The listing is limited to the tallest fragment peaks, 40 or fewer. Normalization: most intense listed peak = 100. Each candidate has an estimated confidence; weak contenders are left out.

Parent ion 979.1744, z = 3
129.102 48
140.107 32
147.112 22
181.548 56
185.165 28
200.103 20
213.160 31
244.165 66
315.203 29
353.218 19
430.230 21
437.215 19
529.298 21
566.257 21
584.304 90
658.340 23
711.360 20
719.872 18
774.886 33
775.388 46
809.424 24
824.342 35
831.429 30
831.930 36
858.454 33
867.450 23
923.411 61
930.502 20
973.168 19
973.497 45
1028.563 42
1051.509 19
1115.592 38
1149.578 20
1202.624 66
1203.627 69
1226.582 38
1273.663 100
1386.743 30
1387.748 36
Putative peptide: KNHEEEVK(cm)GLQAQIASSGLTVEVDAPK
How sure: 0.50
Runners-up: K(cm)NHEEEVKGLQAQIASSGLTVEVDAPK (0.10)
The site of the modification is ambiguous.
Fragment assignments, assuming the first:
129.10 → y(1)-H2O
147.11 → y(1)
200.10 → int. QA
244.17 → y(2)
315.20 → y(3)
430.23 → y(4)
529.30 → y(5)
658.34 → y(6)
711.36 → b(12)²⁺
775.39 → b(13)²⁺
831.93 → b(14)²⁺
858.45 → y(8)
867.45 → b(15)²⁺
973.17 → p-H2O³⁺
973.50 → p-NH3³⁺
1028.56 → y(10)
1115.59 → y(11)
1202.62 → y(12)
1203.63 → y(12) 13C
1273.66 → y(13)
1386.74 → y(14)
1387.75 → y(14) 13C

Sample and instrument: Species in the dataset: Escherichia coli and Homo sapiens. The sample: strain: A549; material: cells; treatment: 4% formaldehyde fixation; dose: 1 mM labeling reagent; time: 30 min labeling; medium: Ham's F-12K with 10% FBS. Proteolysis: trypsin. Measured on Orbitrap Eclipse (HCD).